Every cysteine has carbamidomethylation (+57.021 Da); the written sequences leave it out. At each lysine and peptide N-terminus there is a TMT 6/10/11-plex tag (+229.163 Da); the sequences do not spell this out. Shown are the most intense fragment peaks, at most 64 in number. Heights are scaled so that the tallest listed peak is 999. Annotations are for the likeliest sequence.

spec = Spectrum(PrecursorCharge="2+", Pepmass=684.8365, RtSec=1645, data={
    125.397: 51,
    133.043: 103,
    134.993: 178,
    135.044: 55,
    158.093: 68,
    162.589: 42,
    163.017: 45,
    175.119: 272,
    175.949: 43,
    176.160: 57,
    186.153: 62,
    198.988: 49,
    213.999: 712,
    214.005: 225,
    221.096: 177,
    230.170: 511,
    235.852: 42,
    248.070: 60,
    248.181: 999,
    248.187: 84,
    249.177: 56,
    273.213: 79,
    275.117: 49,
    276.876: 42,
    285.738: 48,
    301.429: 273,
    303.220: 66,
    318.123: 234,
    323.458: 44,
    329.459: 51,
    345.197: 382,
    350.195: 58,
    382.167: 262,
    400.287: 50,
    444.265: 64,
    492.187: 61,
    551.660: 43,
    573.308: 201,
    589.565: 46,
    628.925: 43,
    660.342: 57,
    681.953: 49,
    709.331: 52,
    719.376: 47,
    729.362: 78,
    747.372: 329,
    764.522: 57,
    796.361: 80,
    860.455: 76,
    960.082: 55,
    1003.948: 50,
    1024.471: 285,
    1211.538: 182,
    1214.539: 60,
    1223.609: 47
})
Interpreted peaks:
* 230.170 = intact tag
* 345.197 = b1
* 747.372 = b5
* 1024.471 = y9
* 175.119 = y1
* 318.123 = y2-17
* 573.308 = b3
* 133.043 = C(cam) immonium
* 796.361 = y7
* 729.362 = b5-18
* 860.455 = b6
* 158.093 = y1-17
* 444.265 = b2
* 492.187 = y4-17
* 660.342 = b4
* 709.331 = y6
* 719.376 = a5
What it could be:
1. DVESSLSSCR (0.99)
Mods: only the fixed ones; Elemental formula: C51[13C]4H94N15[15N]O22S; From protein: Phospholipid-transporting ATPase ABCA1 (Abca1, P41233); Position in protein: 1134-1143; Species: Mus musculus; Observed mass: 1367.658 Da

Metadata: The sample was prepared from Mus musculus. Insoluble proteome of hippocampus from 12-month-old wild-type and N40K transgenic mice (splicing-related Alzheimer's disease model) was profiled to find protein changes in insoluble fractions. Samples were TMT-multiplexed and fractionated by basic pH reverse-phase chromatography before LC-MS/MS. Digest: trypsin. The instrument in this experiment was Q Exactive HF; ions were fragmented by HCD.